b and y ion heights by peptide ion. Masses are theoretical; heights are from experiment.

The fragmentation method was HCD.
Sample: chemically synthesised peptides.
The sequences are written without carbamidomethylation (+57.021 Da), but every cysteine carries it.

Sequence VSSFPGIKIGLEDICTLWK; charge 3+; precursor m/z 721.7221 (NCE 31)
147.113,10 = y1
187.108,26 = b2
274.140,8 = b3
333.192,19 = y2
421.208,2 = b4
446.276,4 = y3
547.324,6 = y4
589.300,2 = y9 2+
707.354,12 = y5
738.400,16 = y12 2+
794.942,4 = y13 2+
820.439,10 = y6
823.453,9 = y14 2+
871.979,100 = y15 2+
935.466,10 = y7
945.513,9 = y16 2+
989.029,18 = y17 2+
1032.545,17 = y18 2+
1064.508,8 = y8
1177.592,5 = y9
1234.614,28 = y10
1347.698,13 = y11
1475.793,5 = y12

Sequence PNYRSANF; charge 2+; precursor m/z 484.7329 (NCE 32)
166.086,27 = y1
212.103,21 = b2
266.137,1 = b4 2+
280.129,6 = y2
309.653,1 = b5 2+
345.172,7 = b6 2+
375.166,2 = b3
402.193,14 = b7 2+
531.267,5 = b4
594.299,10 = y5
618.299,5 = b5
689.337,22 = b6
757.363,46 = y6
803.379,38 = b7
871.406,100 = y7

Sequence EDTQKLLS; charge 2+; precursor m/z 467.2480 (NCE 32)
106.050,100 = y1
219.134,38 = y2
245.077,25 = b2
346.124,3 = b3
460.313,35 = y4
474.183,15 = b4
588.372,11 = y5
602.278,17 = b5
689.419,12 = y6
715.362,60 = b6
804.446,3 = y7
828.446,6 = b7

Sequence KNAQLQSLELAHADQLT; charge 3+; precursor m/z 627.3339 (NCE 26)
120.066,32 = y1
233.150,6 = y2
342.195,3 = b6 2+
385.711,3 = b7 2+
442.241,4 = b4
506.775,2 = b9 2+
555.325,3 = b5
667.365,3 = b12 2+
683.383,2 = b6
702.883,4 = b13 2+
760.397,25 = b14 2+
770.416,6 = b7
824.426,100 = b15 2+
868.452,2 = y8
880.968,41 = b16 2+
883.500,1 = b8
997.495,2 = y9
1012.542,3 = b9
1196.663,2 = b11

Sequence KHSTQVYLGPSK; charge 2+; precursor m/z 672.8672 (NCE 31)
147.113,6 = y1
234.145,3 = y2
266.161,21 = b2
331.198,19 = y3
353.193,5 = b3
388.219,41 = y4
501.303,15 = y5
507.772,1 = b9 2+
582.299,3 = b5
599.814,32 = b11 2+
608.820,100 = y11 2+
664.366,45 = y6
681.368,5 = b6
763.435,6 = y7
844.431,5 = b7
891.493,5 = y8
957.515,8 = b8
992.541,17 = y9
1014.537,8 = b9
1079.573,57 = y10
1198.621,2 = b11
1216.632,9 = y11

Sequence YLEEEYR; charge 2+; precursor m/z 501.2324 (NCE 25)
175.119,2 = y1
277.155,22 = b2
338.182,7 = y2
406.197,3 = b3
419.701,3 = y6 2+
467.225,5 = y3
596.267,19 = y4
725.310,100 = y5
838.394,20 = y6

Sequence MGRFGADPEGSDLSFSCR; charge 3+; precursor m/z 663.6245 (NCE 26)
175.119,6 = y1
285.129,3 = y4 2+
328.645,2 = y5 2+
335.150,5 = y2
345.170,4 = b3
368.166,6 = b7 2+
385.187,2 = y6 2+
416.692,10 = b8 2+
422.182,22 = y3
481.213,14 = b9 2+
509.724,12 = b10 2+
549.260,2 = b5
553.240,6 = b11 2+
569.250,43 = y4
610.754,24 = b12 2+
620.297,10 = b6
627.775,21 = y11 2+
656.282,100 = y5
667.296,9 = b13 2+
710.812,7 = b14 2+
735.324,87 = b7
769.366,28 = y6
784.346,1 = b15 2+
832.377,2 = b8
884.393,19 = y7
961.420,18 = b9
971.425,12 = y8
1018.441,6 = b10
1028.447,28 = y9
1105.473,3 = b11
1157.489,5 = y10
1220.500,13 = b12
1254.542,2 = y11

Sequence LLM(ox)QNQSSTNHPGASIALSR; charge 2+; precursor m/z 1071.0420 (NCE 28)
175.119,5 = y1
262.151,8 = y2
374.211,2 = b3
375.235,5 = y3
446.272,10 = y4
559.356,2 = y5
616.312,2 = b5
646.388,6 = y6
717.425,2 = y7
744.371,3 = b6
774.447,3 = y8
820.411,6 = y16 2+
871.500,100 = y9
884.440,8 = y17 2+
957.958,16 = y18 2+
1008.559,16 = y10
1019.483,2 = b9
1122.601,6 = y11
1223.649,7 = y12
1270.584,30 = b11
1310.681,7 = y13
1397.713,8 = y14
1525.772,2 = y15